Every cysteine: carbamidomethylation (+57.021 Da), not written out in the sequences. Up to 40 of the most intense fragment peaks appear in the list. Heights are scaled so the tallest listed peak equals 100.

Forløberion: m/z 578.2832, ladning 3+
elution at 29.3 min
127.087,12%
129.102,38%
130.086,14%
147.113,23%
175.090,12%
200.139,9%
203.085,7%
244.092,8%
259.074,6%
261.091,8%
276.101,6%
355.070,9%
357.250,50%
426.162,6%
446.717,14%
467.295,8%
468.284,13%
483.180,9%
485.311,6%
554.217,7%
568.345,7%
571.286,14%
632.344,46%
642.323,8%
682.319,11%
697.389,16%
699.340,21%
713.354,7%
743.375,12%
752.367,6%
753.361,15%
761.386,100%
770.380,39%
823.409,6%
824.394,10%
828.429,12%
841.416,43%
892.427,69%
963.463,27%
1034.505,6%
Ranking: {"AKQQDGAAAMEM(ox)QPLK": "almost certain"}
Monoisotopic mass: 1731.8284 Da
Intensity explained: 90%
Protein: Plasma membrane calcium-transporting ATPase 2 (ATP2B2, Q01814)
Neutral mass: 1731.828 Da
Residues the ladder does not order: A1-K2, Q3-D5, G6-A7, P14-L15
Fragment assignments:
127.087,12% unassigned
129.102,38% y1-H2O
130.086,14% y1-NH3
147.113,23% y1
175.090,12% AM-CO internal
200.139,9% b2
203.085,7% AM internal
244.092,8% QD internal
259.074,6% unassigned
261.091,8% ME internal
276.101,6% M(ox)Q internal
355.070,9% unassigned
357.250,50% y3
426.162,6% unassigned
446.717,14% y7(2+)
467.295,8% y4-H2O
468.284,13% y4-NH3
483.180,9% unassigned
485.311,6% y4
554.217,7% unassigned
568.345,7% y5-CH4SO
571.286,14% b5
632.344,46% y5
642.323,8% unassigned
682.319,11% b7-NH3
697.389,16% y6-CH4SO
699.340,21% b7
713.354,7% unassigned
743.375,12% y6-H2O
752.367,6% b8-H2O
753.361,15% unassigned
761.386,100% y6
770.380,39% b8
823.409,6% b9-H2O
824.394,10% b9-NH3
828.429,12% y7-CH4SO
841.416,43% b9
892.427,69% y7
963.463,27% y8
1034.505,6% y9

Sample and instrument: Sample species: Homo sapiens. The protease here was trypsin. Fragmentation by HCD.